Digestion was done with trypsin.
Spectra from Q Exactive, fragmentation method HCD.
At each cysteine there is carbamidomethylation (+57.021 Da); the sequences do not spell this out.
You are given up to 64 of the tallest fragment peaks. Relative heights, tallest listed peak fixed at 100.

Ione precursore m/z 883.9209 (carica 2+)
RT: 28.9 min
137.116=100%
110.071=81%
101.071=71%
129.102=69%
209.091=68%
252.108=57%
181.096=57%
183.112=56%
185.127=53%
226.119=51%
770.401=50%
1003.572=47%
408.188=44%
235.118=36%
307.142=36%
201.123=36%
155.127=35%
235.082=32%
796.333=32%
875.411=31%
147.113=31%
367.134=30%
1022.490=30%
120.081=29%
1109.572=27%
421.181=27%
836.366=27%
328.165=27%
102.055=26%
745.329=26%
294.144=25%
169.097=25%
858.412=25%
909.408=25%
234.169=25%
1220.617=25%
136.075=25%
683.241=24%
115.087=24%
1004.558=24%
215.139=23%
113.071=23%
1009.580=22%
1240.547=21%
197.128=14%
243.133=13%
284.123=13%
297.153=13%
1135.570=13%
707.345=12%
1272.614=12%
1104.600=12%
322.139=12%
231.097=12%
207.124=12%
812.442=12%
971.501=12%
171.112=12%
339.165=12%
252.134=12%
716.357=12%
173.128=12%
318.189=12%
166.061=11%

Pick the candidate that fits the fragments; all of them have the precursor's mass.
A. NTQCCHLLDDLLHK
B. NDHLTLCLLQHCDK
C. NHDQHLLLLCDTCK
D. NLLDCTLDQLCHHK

NHDQHLLLLCDTCK, choice C. Matched b and y ions: 1 for A, 2 for B, 13 for C and 1 for D.

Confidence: 0.99
Peak identities: y1 +K at 147.113, y2 +C at 307.142, y3 +T at 408.188, y5 +CD at 683.241, y6 +L at 796.333, y7 +L at 909.408, y8 +L at 1022.490, y9 +L at 1135.570, y10 +H at 1272.614, b2 +NH at 252.108, b3 +D at 367.134, b6 +QHL at 745.329, b7 +L at 858.412, b8 +L at 971.501, y1-H2O at 129.102, b2-NH3 at 235.082, parent-NH3++ at 875.411, Imm-Q at 101.071, Imm-H at 110.071